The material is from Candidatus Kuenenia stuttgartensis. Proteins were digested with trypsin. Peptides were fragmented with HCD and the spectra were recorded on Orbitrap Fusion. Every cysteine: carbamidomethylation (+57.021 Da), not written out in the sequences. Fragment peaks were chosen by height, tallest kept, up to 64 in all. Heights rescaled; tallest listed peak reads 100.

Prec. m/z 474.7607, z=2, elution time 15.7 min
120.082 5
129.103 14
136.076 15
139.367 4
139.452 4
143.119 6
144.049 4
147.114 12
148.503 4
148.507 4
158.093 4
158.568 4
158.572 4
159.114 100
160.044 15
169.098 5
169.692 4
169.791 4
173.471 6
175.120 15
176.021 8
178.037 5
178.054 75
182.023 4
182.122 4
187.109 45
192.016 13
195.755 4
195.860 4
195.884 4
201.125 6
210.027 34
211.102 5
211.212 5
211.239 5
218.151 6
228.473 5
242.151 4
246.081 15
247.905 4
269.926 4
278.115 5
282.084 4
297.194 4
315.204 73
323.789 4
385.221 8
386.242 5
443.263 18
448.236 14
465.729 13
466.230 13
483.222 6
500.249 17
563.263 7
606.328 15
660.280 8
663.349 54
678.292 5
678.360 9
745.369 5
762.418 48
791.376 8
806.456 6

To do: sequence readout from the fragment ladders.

The precursor m/z of 474.7607 at charge 2+ translates to a neutral mass of 947.507 Da.

The y ladder begins at 19.018 (water plus a proton) and is read from the C-terminus:
y1 147.114: +128.096 = K
y2 218.151: +71.037 = A
y3 315.204: +97.053 = P
y4 386.242: +71.038 = A
y5 443.263: +57.021 = G
y6 606.328: +163.065 = Y
y7 663.349: +57.021 = G
y8 762.418: +99.069 = V
Spacing between the final y ion and MH+: 186.10 = possibly W, or S + V

Combined: <186.10>VGYGAPAK. These steps give only the mass of each gap.

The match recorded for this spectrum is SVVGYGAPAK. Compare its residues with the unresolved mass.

SV weighs 186.100, for the gap of 186.10.
Peptide mass: 947.508 Da (calculated).

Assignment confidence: secure, 99%
Assignments: 129.103 [y1-H2O] | 136.076 [immonium Y] | 147.114 [y1] | 159.114 [a2] | 169.098 [b2-H2O] | 187.109 [b2] | 201.125 [y2-NH3] | 218.151 [y2] | 278.115 [internal GYG] | 297.194 [y3-H2O] | 315.204 [y3] | 386.242 [y4] | 443.263 [y5] | 606.328 [y6] | 663.349 [y7] | 762.418 [y8]
Probable co-eluting peptide: RLDDCLR, charge 2, m/z 474.24; its peaks: 175.120 [y1] | 385.221 [b3] | 448.236 [y3] | 500.249 [b4] | 563.263 [y4] | 660.280 [b5] | 678.292 [y5] | 791.376 [y6]